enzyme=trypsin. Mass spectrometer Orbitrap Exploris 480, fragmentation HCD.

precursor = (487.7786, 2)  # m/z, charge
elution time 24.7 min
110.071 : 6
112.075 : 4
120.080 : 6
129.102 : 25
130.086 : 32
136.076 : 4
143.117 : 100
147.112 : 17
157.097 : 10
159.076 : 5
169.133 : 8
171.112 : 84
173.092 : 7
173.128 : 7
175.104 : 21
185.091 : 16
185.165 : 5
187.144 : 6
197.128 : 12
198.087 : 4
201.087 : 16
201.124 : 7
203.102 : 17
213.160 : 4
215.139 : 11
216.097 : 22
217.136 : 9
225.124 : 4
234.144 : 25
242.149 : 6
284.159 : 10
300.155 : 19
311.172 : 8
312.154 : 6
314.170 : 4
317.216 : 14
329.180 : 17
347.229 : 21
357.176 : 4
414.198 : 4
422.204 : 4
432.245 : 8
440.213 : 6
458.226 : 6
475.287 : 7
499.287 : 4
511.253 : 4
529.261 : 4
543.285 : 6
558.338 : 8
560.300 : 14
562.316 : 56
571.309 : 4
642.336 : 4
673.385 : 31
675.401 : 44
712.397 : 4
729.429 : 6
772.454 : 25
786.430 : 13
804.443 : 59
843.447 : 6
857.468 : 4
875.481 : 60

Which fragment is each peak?
147.11 y1 +K
234.14 y2 +S
347.23 y3 +L
475.29 y4 +Q
562.32 y5 +S
675.40 y6 +I
804.44 y7 +E
875.48 y8 +A
171.11 b2 +VA
300.16 b3 +E
129.10 y1-H2O
130.09 y1-NH3
786.43 y7-H2O
857.47 y8-H2O
143.12 a2
173.09 AE-CO internal
173.13 IS-CO internal
198.09 SQ-H2O internal
201.09 AE internal
201.12 IS internal
216.10 SQ internal
242.15 QL internal
311.17 ISQ-H2O internal
314.17 AEI internal
329.18 ISQ internal
458.23 EISQ internal

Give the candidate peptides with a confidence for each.
VAEISQLSK 99%